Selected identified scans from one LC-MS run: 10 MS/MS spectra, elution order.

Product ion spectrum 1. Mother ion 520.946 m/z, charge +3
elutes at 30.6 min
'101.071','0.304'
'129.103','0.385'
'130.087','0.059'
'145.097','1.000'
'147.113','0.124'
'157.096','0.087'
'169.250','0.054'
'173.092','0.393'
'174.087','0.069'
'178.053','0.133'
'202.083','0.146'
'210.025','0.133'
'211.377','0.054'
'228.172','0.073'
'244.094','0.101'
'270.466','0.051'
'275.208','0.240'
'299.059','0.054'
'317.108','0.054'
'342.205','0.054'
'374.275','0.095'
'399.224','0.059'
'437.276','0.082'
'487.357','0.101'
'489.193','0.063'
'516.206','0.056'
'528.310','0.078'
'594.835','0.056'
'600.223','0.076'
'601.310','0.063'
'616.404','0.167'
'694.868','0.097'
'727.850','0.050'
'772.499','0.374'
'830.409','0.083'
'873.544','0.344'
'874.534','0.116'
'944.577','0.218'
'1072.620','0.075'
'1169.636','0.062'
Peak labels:
147.11 → y1 +K
275.21 → y2 +K
374.28 → y3 +V
487.36 → y4 +I
616.40 → y5 +E
772.50 → y7 +GV
873.54 → y8 +T
437.28 → y8²⁺
944.58 → y9 +A
1072.62 → y10 +Q
694.87 → y13²⁺ +NSD
173.09 → b2 +TA
489.19 → b5 +NSD
129.10 → y1-H2O
130.09 → y1-NH3
528.31 → y10-NH3²⁺
1169.64 → y11-H2O
600.22 → b6-NH3
145.10 → a2
157.10 → int(GV)
174.09 → int(NS-CO)
202.08 → int(NS)
228.17 → int(VK)
244.09 → int(DQ)
317.11 → int(NSD)
342.21 → int(VEI)
399.22 → int(GVEI)
101.07 → Q immonium
Interpretation: TANSDQATGVEIVKK (near certain, 99%)
PTMs: none
Chemical formula: C65H113N19O25
Intensity explained: 85%

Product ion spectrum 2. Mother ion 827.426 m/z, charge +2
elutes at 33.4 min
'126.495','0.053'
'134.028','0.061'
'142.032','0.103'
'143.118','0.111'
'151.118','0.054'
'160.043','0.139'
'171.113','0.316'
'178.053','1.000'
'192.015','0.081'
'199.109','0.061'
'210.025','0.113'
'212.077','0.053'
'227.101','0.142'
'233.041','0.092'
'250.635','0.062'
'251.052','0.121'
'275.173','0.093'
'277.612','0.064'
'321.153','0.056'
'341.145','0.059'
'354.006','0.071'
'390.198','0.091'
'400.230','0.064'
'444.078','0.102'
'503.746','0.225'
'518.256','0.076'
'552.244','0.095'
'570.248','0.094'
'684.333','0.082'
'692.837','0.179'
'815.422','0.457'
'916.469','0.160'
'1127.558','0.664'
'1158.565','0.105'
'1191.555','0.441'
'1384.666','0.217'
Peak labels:
275.17 → y2 +QK
390.20 → y3 +D
518.26 → y4 +Q
815.42 → y7 +PTV
916.47 → y8 +T
1158.57 → y10 +NQ
1384.67 → y12 +PE
692.84 → y12²⁺
171.11 → b2 +AV
143.12 → a2
341.15 → int(PEN)
570.25 → int(PENQT)
Interpretation: AVVPENQTPTVQDQK (near certain, 99%)
PTMs: none
Chemical formula: C70H116N20O26
Intensity explained: 33%

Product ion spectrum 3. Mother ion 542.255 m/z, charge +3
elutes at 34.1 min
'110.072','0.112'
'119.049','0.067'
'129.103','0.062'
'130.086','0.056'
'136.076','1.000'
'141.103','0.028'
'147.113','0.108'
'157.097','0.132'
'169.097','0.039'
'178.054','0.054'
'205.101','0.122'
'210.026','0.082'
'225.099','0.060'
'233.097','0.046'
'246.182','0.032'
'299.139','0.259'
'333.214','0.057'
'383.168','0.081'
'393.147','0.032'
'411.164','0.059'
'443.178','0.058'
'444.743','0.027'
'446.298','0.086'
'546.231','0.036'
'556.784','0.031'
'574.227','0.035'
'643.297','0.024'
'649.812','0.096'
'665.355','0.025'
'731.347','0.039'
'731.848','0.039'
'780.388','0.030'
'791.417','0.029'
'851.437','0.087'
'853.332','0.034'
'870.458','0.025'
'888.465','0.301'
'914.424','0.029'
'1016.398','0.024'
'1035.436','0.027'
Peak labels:
147.11 → y1 +K
246.18 → y2 +V
333.21 → y3 +S
446.30 → y4 +I
791.42 → y7 +TED
888.47 → y8 +P
444.74 → y8²⁺
556.78 → y10²⁺ +SH
649.81 → y12²⁺ +GE
731.35 → y13²⁺ +Y
129.10 → y1-H2O
130.09 → y1-NH3
870.46 → y8-H2O
299.14 → a2
225.10 → int(SH)
411.16 → int(GESH)
443.18 → int(PTED)
643.30 → int(PTEDIS)
110.07 → H immonium
136.08 → Y immonium
731.85 → y13²⁺+i
Interpretation: YYGESHPTEDISVK (near certain, 99%)
PTMs: none
Chemical formula: C72H105N17O26
Intensity explained: 72%

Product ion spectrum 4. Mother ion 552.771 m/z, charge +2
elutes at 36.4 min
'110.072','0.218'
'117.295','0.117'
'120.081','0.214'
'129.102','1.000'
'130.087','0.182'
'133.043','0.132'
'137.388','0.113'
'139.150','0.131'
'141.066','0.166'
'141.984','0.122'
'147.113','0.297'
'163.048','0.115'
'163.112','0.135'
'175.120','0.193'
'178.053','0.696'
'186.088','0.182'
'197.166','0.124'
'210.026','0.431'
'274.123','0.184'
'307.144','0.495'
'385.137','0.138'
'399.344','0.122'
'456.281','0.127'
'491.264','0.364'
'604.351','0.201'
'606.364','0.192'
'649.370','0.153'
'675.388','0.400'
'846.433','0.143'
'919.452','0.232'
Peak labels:
147.11 → y1 +K
307.14 → y2 +C[Carbamidomethyl]
491.26 → y4 +AL
604.35 → y5 +L
675.39 → y6 +A
919.45 → y8 +DE
186.09 → b2 +AN
129.10 → y1-H2O
130.09 → y1-NH3
133.04 → C(cam) immonium
Interpretation: ANDEALALC[Carbamidomethyl]K (near certain, 99%)
PTMs: carbamidomethylation on C9
Chemical formula: C45H77N13O17S
Intensity explained: 48%

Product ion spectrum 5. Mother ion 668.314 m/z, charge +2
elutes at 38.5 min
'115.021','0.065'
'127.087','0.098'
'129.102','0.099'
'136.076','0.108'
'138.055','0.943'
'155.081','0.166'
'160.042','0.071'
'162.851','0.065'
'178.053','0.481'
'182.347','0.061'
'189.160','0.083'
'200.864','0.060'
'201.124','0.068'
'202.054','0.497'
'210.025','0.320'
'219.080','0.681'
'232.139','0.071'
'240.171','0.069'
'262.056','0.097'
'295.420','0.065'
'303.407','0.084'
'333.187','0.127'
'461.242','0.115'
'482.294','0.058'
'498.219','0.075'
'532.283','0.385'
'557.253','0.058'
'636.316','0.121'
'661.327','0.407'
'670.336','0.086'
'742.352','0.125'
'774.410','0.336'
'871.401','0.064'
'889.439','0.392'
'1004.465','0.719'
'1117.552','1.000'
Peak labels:
232.14 → y2 +GR
333.19 → y3 +T
461.24 → y4 +Q
532.28 → y5 +A
661.33 → y6 +E
774.41 → y7 +L
889.44 → y8 +D
1004.47 → y9 +D
1117.55 → y10 +L
219.08 → b2 +AM[Oxidation]
155.08 → b2-CH4SO
498.22 → b5-CH4SO
636.32 → p-CH4SO²⁺
Interpretation: AM[Oxidation]LDDLEAQTGR (near certain, 99%)
PTMs: oxidation on M2
Chemical formula: C53H90N16O22S
Intensity explained: 55%

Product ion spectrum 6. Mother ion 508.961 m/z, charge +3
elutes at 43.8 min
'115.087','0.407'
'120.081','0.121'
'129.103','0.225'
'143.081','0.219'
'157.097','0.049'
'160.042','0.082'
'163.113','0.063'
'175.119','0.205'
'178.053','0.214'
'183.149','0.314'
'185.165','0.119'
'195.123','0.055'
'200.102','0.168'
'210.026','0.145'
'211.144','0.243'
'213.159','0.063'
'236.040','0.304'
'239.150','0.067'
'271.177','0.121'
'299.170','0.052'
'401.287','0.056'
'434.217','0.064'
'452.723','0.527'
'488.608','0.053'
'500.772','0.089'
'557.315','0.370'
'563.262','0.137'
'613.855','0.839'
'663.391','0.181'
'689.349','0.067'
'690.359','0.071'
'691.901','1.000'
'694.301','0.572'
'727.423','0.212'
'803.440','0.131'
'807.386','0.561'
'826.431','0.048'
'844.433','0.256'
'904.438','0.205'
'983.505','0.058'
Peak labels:
175.12 → y1 +R
401.29 → y3 +LL
690.36 → y5 +C[Carbamidomethyl]E
844.43 → y7 +PG
500.77 → y8²⁺ +R
557.32 → y9²⁺ +L
613.86 → y10²⁺ +L
663.39 → y11²⁺ +V
691.90 → y12²⁺ +G
727.42 → y13²⁺ +A
143.08 → b2 +AA
200.10 → b3 +G
299.17 → b4 +V
271.18 → y2-NH3
826.43 → y7-H2O
983.51 → y8-NH3
115.09 → a2
129.10 → int(GV-CO)
157.10 → int(GV)
185.17 → int(VL-CO)
213.16 → int(VL)
Interpretation: AAGVLLRPGC[Carbamidomethyl]ELLR (near certain, 99%)
PTMs: carbamidomethylation on C10
Chemical formula: C66H117N21O18S
Intensity explained: 55%

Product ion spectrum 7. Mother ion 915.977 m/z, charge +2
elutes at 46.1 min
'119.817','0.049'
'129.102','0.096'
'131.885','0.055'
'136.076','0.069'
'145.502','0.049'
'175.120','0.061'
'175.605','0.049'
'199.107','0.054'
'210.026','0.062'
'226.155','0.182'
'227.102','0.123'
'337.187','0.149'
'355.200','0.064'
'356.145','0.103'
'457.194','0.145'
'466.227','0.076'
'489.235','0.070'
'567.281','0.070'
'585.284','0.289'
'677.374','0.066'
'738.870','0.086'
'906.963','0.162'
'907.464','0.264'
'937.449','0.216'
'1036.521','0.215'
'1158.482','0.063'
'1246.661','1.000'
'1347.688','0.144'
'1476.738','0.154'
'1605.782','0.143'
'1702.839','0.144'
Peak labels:
175.12 → y1 +R
677.37 → y5
937.45 → y7 +ME
1036.52 → y8 +V
1246.66 → y10 +PI
1347.69 → y11 +T
1476.74 → y12 +E
738.87 → y12²⁺
1605.78 → y13 +E
1702.84 → y14 +P
226.16 → b2 +KP
355.20 → b3 +E
585.28 → b5 +ET
337.19 → b3-H2O
466.23 → b4-H2O
567.28 → b5-H2O
906.96 → p-H2O²⁺
907.46 → p-NH3²⁺
199.11 → int(TP)
227.10 → int(PE)
356.15 → int(PEE)
457.19 → int(PEET)
Interpretation: KPEETPIVMENIQFR (near certain, 99%)
PTMs: none
Chemical formula: C81H131N21O25S
Intensity explained: 87%

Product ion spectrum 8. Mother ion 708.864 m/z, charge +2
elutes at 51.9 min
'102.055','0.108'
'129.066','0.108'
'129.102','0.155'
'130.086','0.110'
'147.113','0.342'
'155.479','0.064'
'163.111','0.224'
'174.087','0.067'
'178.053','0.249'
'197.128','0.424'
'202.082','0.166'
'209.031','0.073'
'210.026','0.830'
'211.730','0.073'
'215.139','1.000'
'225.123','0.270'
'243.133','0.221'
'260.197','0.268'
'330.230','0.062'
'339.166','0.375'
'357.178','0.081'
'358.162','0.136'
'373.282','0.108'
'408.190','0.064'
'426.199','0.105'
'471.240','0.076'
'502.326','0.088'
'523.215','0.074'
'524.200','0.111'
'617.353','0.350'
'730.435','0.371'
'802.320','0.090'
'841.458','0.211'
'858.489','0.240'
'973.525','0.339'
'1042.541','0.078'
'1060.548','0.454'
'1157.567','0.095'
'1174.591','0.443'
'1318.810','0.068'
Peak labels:
147.11 → y1 +K
260.20 → y2 +L
373.28 → y3 +I
502.33 → y4 +E
617.35 → y5 +D
730.44 → y6 +L
858.49 → y7 +Q
973.53 → y8 +D
1060.55 → y9 +S
1174.59 → y10 +N
243.13 → b2 +EL
357.18 → b3 +N
129.10 → y1-H2O
130.09 → y1-NH3
841.46 → y7-NH3
1042.54 → y9-H2O
1157.57 → y10-NH3
225.12 → b2-H2O
339.17 → b3-H2O
426.20 → b4-H2O
102.06 → a1
215.14 → a2
174.09 → int(NS-CO)
202.08 → int(NS)
358.16 → int(LDE)
Interpretation: ELNSDQLDEILK (near certain, 99%)
PTMs: none
Chemical formula: C60H101N15O24
Intensity explained: 70%

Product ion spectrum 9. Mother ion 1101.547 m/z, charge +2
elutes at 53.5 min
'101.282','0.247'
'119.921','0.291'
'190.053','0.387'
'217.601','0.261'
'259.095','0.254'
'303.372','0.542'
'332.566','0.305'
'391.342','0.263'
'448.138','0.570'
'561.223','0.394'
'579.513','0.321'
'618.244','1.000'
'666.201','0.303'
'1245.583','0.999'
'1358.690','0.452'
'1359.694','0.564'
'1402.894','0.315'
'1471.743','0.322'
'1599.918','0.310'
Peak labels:
1245.58 → y11
1358.69 → y12 +L
190.05 → b1 +[Acetyl]-M[Oxidation]
448.14 → b3 +EE
561.22 → b4 +I
618.24 → b5 +G
1359.69 → y12+i
Interpretation: [Acetyl]-M[Oxidation]EEIGIILPEKDDQVTDAK (very likely, 90%)
PTMs: acetylation on the N-terminus and oxidation on M1
Chemical formula: C94H156N22O36S
Intensity explained: 54%

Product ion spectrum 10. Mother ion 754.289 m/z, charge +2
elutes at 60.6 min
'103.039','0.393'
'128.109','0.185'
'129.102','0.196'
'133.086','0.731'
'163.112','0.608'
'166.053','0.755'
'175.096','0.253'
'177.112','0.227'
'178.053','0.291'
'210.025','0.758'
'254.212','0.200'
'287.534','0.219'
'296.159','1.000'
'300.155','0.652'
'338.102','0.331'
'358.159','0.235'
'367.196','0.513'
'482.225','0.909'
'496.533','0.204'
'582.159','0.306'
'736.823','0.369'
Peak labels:
166.05 → y1 +M[Oxidation]
338.10 → y3 +GD
296.16 → b3 +[Gln->pyro-Glu]-QAL
367.20 → b4 +A
482.23 → b5 +D
300.16 → int(LAD)
358.16 → int(DIE)
Interpretation: [Gln->pyro-Glu]-QALADIEDSDEGDM[Oxidation] (very likely, 90%)
PTMs: cyclisation to pyroglutamate on the N-terminus and oxidation on M14
Chemical formula: C59H90N14O30S
Intensity explained: 47%

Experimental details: Enzymatic digestion was performed using trypsin. Setup: Q Exactive, HCD.